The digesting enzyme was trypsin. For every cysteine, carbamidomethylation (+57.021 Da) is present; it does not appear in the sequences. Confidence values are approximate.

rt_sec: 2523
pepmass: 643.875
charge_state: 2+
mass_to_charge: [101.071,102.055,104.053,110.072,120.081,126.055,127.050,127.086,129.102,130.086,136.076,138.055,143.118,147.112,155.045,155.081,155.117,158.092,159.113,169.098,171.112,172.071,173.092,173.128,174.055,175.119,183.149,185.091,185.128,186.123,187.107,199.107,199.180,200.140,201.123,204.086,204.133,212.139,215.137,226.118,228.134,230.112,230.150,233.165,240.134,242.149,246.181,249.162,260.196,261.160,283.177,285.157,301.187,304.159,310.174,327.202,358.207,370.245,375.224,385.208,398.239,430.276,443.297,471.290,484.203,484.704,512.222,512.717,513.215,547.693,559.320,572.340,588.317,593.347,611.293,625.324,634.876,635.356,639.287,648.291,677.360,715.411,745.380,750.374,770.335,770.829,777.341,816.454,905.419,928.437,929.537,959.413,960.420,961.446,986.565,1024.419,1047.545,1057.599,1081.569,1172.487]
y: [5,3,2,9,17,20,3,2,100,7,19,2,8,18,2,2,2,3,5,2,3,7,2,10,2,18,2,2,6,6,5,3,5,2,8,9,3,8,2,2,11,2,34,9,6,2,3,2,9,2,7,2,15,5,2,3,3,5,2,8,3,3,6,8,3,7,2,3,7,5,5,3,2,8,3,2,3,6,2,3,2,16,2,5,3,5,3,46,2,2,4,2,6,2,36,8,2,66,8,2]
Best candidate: TKAGITGVEIAAR
Confidence in the match: 99%
Formula: C55H99N17O18 | Theoretical neutral mass: 1285.7354 Da | Intensity explained: 41% | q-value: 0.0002
Labelled peaks: y11 = 1057.60 | y8 = 816.45 | y10 = 986.57 | b2 = 230.15 | y1 = 175.12 | y7 = 715.41 | b3 = 301.19 | b2-H2O = 212.14 | y12^2 = 593.35 | b5 = 471.29 | internal-EIAA = 385.21 | b3-H2O = 283.18 | p-NH3^2 = 635.36 | a5 = 443.30 | internal-KAGI = 370.25 | y5 = 559.32 | y9 = 929.54 | p-H2O^2 = 634.88 | b4 = 358.21 | b6 = 572.34 | y1-NH3 = 158.09 | y4 = 430.28 | immonium E = 102.06 | internal-AGI = 242.15